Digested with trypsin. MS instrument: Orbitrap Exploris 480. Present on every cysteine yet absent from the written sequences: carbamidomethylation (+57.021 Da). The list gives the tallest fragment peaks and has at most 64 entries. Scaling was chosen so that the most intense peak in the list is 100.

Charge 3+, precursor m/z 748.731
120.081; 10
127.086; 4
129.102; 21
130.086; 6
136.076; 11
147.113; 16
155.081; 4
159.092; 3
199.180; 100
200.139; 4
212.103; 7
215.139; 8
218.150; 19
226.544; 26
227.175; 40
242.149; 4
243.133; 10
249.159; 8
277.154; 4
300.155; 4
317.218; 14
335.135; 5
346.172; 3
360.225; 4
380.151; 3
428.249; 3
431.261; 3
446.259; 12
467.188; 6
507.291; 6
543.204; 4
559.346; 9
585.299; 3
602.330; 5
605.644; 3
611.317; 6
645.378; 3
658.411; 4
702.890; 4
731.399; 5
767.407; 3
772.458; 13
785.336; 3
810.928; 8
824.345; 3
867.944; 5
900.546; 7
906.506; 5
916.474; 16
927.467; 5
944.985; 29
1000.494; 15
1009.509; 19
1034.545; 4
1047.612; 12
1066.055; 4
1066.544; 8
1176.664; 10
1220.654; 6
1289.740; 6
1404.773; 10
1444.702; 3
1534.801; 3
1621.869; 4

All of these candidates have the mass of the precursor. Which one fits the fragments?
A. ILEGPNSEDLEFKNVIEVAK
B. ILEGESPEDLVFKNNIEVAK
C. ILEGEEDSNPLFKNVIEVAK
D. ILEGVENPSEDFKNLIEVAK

The answer is A, ILEGPNSEDLEFKNVIEVAK.

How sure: very high, 99%
Peak identities:
- imm F, 120.081
- GP-28 internal, 127.086
- y1-18, 129.102
- y1-17, 130.086
- y1, 147.113
- GP internal, 155.081
- a2, 199.180
- y2-18, 200.139
- PN internal, 212.103
- LE-28 internal, 215.139
- y2, 218.150
- b2, 227.175
- LE internal, 243.133
- LEG internal, 300.155
- y3, 317.218
- y4-18, 428.249
- y4, 446.259
- PNSED internal, 543.204
- y5, 559.346
- y11^2+, 645.378
- y6, 658.411
- y12^2+, 702.890
- y13^2+, 767.407
- y7, 772.458
- y14^2+, 810.928
- y15^2+, 867.944
- y8, 900.546
- y16^2+, 916.474
- y17^2+, 944.985
- y18-18^2+, 1000.494
- y18^2+, 1009.509
- y9, 1047.612
- y19^2+, 1066.055
- y10, 1176.664
- y11, 1289.740
- y12, 1404.773